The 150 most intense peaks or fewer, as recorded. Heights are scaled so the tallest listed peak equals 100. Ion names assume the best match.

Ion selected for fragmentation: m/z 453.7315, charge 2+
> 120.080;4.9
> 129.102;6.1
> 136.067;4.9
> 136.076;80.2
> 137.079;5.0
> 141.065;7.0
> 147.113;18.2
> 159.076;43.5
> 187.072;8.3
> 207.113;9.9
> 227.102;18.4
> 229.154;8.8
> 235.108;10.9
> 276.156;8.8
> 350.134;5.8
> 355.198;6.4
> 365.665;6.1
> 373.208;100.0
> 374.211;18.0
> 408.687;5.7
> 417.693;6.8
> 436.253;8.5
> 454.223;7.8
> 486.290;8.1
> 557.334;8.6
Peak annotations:
y1 +K	147.113
y2 +E	276.156
y3 +P	373.208
y4 +I	486.290
y5 +A	557.334
b2 +DA	187.072
b3 +Y	350.134
y1-18	129.102
y3-18	355.198
a2	159.076
internal AY-28	207.113
internal PE	227.102
internal AY	235.108
imm(Y)	136.076
imm(Y)+i	137.079
y3+i	374.211
Proposed peptide: DAYAIPEK (99%)
PTMs: none | Monoisotopic mass: 905.4494 Da | Error: -1.1 ppm | Intensity explained: 85% | Backbone bonds with an ion: 6 of 7 | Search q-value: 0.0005 | Protein: Probable alpha/beta-glucosidase agdC (agdC, Q4WRH9) | Protein positions: 180-187 | Stretches of unproven order: D1-A2

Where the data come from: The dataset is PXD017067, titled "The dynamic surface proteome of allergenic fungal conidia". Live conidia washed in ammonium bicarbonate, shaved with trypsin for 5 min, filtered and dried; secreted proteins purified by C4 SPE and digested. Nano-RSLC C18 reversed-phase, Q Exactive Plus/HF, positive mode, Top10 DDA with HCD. Conditions of this sample: material: resting conidia. Enzymatic digestion was performed using trypsin.